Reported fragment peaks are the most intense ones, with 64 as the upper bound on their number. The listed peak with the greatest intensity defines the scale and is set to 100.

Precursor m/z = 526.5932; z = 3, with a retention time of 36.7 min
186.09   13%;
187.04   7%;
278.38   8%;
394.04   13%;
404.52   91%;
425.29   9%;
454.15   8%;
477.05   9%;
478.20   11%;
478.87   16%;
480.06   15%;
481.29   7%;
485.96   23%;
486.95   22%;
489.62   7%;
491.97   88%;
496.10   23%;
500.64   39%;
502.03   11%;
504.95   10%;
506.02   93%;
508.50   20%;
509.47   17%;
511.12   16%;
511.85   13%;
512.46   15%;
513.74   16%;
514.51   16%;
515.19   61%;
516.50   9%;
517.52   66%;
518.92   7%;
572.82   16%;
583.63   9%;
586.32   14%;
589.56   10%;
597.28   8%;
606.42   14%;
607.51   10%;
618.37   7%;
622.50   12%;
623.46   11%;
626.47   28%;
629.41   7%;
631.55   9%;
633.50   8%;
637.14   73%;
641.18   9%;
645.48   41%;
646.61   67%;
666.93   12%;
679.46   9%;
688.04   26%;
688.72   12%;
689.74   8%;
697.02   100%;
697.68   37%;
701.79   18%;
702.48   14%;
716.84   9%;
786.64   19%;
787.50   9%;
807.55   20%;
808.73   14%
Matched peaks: y11^2 at 697.02 | y10^2 at 646.61 | y5 at 626.47 | y9^2 at 572.82 | y4 at 512.46 | b11^2 at 702.48 | b5 at 606.42 | y6^2 at 394.04 | b7^2 at 477.05 | y3 at 425.29
Call: K[Carbamidomethyl]TFTAWC[Carbamidomethyl]NSHLR (tentative, 55%) / [Carbamidomethyl]-KTFTAWC[Carbamidomethyl]NSHLR (doubtful, 35%)
Too few site-determining ions to place the modification firmly.
Neutral mass: 1576.758 Da

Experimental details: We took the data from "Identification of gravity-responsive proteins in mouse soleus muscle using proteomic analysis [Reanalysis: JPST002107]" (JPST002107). Taxon: Mus musculus. The sample: strain: C57BL/6J; material: soleus muscle; treatment: hindlimb unloading. Protease for the digest: trypsin. Measured on LTQ Orbitrap Elite. MS2 resolution: low (0.5 m/z tolerance).